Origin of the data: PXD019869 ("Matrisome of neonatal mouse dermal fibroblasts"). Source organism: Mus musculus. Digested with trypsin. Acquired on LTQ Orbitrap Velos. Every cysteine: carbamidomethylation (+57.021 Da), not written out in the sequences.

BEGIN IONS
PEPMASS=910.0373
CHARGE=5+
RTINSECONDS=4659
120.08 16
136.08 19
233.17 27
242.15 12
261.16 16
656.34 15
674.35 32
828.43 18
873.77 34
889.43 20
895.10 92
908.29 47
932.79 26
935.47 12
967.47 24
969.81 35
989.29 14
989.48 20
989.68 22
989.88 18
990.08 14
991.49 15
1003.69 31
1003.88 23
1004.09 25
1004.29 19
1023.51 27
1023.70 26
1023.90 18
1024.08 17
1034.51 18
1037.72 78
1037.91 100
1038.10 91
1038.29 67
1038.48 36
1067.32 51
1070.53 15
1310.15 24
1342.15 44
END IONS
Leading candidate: TPFITNPGYDTEN[Deamidated]GIQLPGTTHQQPSVGQQM[Oxidation]IFEEHGFRR at M+1 (prob. 45%) / TPFITNPGYDTEN[Deamidated]GIQ[Deamidated]LP[Oxidation]GTTHQQPSVGQQMIFEEHGFRR (prob. 5%)
Observed mass: 4545.150 Da (M+1 peak)
Fragment ions (top candidate): y16++ 967.47; y23++ 1342.15; y23+++ 895.10; y24+++ +L 932.79; y28+++ 1070.53; b6 674.35; b8 +PG 828.43; b9 +Y 991.49; y16-CH4SO++ 935.47; y23-CH4SO++ 1310.15; b6-H2O 656.34; Imm-F 120.08; Imm-Y 136.08